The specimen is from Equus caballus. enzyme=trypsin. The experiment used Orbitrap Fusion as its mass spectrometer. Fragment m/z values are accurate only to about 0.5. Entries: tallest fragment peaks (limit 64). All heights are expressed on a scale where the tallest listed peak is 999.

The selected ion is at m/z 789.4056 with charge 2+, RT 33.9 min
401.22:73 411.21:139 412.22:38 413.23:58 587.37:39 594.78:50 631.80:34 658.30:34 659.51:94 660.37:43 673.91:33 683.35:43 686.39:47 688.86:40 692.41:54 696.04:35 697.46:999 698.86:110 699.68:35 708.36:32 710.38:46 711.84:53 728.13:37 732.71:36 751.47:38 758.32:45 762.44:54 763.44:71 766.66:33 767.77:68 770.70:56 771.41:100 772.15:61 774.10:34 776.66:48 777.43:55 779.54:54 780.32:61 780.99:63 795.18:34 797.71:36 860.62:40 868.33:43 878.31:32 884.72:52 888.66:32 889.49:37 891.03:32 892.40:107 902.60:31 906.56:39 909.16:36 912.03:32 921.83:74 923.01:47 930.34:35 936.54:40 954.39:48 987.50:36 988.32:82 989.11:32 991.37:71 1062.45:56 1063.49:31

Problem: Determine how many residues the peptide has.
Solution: 15 residues.

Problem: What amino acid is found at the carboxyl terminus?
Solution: K, that is, lysine.

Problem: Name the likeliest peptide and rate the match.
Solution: {"IAPSFAVESTEDALK": "99%"}

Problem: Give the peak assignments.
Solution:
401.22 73 unknown
411.21 139 unknown
412.22 38 unknown
413.23 58 unknown
587.37 39 b6
594.78 50 unknown
631.80 34 unknown
658.30 34 unknown
659.51 94 unknown
660.37 43 unknown
673.91 33 unknown
683.35 43 unknown
686.39 47 b7
688.86 40 unknown
692.41 54 unknown
696.04 35 unknown
697.46 999 y13^2+
698.86 110 unknown
699.68 35 unknown
708.36 32 unknown
710.38 46 unknown
711.84 53 unknown
728.13 37 unknown
732.71 36 unknown
751.47 38 unknown
758.32 45 unknown
762.44 54 unknown
763.44 71 unknown
766.66 33 unknown
767.77 68 unknown
770.70 56 unknown
771.41 100 unknown
772.15 61 unknown
774.10 34 unknown
776.66 48 unknown
777.43 55 unknown
779.54 54 unknown
780.32 61 unknown
780.99 63 unknown
795.18 34 unknown
797.71 36 unknown
860.62 40 unknown
868.33 43 unknown
878.31 32 unknown
884.72 52 unknown
888.66 32 unknown
889.49 37 unknown
891.03 32 unknown
892.40 107 y8
902.60 31 unknown
906.56 39 unknown
909.16 36 unknown
912.03 32 unknown
921.83 74 unknown
923.01 47 unknown
930.34 35 unknown
936.54 40 unknown
954.39 48 unknown
987.50 36 unknown
988.32 82 unknown
989.11 32 unknown
991.37 71 y9
1062.45 56 y10
1063.49 31 y10 13C

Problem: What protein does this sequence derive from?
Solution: Carbamoyl-phosphate synthase [ammonia], mitochondrial (CPS1, A0A5F5PLR6), residues 577 to 591.